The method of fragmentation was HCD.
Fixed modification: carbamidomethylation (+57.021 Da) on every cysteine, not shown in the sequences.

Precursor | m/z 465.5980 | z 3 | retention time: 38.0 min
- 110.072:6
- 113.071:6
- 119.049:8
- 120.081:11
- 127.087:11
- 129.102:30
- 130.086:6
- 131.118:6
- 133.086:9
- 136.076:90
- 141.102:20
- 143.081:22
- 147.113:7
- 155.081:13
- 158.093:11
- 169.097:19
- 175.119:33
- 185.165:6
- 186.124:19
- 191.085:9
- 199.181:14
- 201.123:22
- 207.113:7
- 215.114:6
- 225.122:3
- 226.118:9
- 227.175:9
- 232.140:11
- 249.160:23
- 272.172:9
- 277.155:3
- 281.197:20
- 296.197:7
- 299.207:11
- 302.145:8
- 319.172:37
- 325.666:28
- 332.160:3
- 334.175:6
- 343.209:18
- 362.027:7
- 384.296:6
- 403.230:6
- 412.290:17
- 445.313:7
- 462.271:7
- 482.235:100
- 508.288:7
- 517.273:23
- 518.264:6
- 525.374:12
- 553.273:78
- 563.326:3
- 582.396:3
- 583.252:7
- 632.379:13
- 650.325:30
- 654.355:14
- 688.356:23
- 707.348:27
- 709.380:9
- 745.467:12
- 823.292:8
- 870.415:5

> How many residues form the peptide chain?
13 amino acid residues.

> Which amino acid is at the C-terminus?
Arginine (R).

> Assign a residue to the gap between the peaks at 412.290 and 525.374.
Subtraction gives 113.084, which matches the residue mass of leucine or isoleucine (L/I) (113.084).

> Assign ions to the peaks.
y1 +R = 175.119; y2 +G = 232.140; y3 +S = 319.172; y4 +Y = 482.235; y5 +A = 553.273; y6 +P = 650.325; y6(2+) = 325.666; y7 +G = 707.348; y8 +Y = 870.415; b2 +GK = 186.124; b3 +I = 299.207; b4 +I = 412.290; b5 +I = 525.374; b7 +YG = 745.467; y1-17 = 158.093; y2-17 = 215.114; y3-17 = 302.145; b2-17 = 169.097; b3-18 = 281.197; b3-18(2+) = 141.102; a4 = 384.296; int. GP-28 = 127.087; int. GP = 155.081; int. II-28 = 199.181; int. GPA = 226.118; int. II = 227.175; int. IY-28 = 249.160; int. IY = 277.155; int. PAY = 332.160; int. IYG = 334.175; Imm-Y = 136.076

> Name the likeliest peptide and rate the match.
GKIIIYGPAYSGR (prob. 0.99)